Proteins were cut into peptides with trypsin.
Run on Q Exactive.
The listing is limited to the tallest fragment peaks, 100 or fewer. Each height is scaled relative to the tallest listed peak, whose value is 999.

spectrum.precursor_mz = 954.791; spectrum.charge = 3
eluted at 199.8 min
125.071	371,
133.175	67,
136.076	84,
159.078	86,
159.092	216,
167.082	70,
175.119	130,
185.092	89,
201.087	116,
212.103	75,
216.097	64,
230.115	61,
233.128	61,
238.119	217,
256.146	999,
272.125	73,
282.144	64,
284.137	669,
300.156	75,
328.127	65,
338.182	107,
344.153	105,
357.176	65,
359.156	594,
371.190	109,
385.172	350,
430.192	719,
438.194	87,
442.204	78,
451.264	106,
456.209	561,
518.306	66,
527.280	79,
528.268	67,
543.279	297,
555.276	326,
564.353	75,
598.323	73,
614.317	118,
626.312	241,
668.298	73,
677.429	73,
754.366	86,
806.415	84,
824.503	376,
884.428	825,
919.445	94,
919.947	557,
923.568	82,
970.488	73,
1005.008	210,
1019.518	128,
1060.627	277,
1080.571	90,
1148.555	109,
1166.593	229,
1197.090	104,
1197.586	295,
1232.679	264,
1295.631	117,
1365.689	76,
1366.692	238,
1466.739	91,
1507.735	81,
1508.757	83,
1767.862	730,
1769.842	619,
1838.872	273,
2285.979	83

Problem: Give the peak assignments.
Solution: 175.119: y1; 338.182: y2; 451.264: y3; 564.353: y4; 677.429: y5; 824.503: y6; 923.568: y7; 1060.627: y8; 1232.679: y10; 1507.735: y12; 754.366: y12^2+; 1767.862: y14; 884.428: y14^2+; 1148.555: y20^2+; 1197.090: y21^2+; 159.078: a2; 272.125: int AAE; 282.144: int EAV-H2O; 300.156: int EAV; 371.190: int AEAV; 136.076: imm. Y; 159.092: imm. W

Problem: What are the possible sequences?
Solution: DAPWPAAEAVSPYC(cam)DGDHVFLLLYR [firm]

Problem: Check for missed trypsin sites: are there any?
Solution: None.

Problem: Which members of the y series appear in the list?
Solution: y1, y2, y3, y4, y5, y6, y7, y8, y10, y12, y14, y20 and y21.

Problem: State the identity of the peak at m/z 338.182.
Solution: Identity of m/z 338.182: y2 - the last 2 residues (YR), charge 1+.